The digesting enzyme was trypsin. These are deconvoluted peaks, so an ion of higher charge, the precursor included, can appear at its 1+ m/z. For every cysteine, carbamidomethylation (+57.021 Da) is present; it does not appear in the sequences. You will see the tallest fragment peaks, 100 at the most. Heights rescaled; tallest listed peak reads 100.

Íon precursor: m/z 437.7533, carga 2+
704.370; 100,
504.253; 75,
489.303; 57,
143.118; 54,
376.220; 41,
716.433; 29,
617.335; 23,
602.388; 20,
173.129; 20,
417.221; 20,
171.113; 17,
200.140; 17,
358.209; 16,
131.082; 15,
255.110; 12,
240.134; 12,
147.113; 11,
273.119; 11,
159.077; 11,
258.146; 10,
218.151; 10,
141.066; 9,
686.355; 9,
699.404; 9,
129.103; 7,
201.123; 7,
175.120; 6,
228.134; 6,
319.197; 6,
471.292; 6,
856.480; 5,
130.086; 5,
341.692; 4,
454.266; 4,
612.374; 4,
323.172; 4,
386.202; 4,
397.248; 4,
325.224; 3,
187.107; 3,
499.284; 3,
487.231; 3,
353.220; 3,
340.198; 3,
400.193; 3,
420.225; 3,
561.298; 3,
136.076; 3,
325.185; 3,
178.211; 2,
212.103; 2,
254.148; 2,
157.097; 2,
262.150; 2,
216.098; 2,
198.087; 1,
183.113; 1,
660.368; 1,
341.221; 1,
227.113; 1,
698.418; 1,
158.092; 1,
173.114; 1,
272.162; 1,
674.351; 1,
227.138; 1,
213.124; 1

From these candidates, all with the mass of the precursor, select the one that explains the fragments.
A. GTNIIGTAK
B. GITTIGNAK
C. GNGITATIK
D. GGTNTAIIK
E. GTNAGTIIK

The answer is A.

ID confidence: 0.99
Ion assignments: y1-H2O at 129.103, y1-NH3 at 130.086, a2 at 131.082, b2-H2O at 141.066, y1 at 147.113, b2 at 159.077, y2-H2O at 200.140, y2-NH3 at 201.123, y2 at 218.151, b3-H2O at 255.110, IGT internal at 272.162, b3 at 273.119, y3 at 319.197, NII internal at 341.221, y4-H2O at 358.209, y4 at 376.220, b4 at 386.202, y5-H2O at 471.292, y5 at 489.303, b5 at 499.284, y6 at 602.388, y7-H2O at 698.418, y7-NH3 at 699.404, y7 at 716.433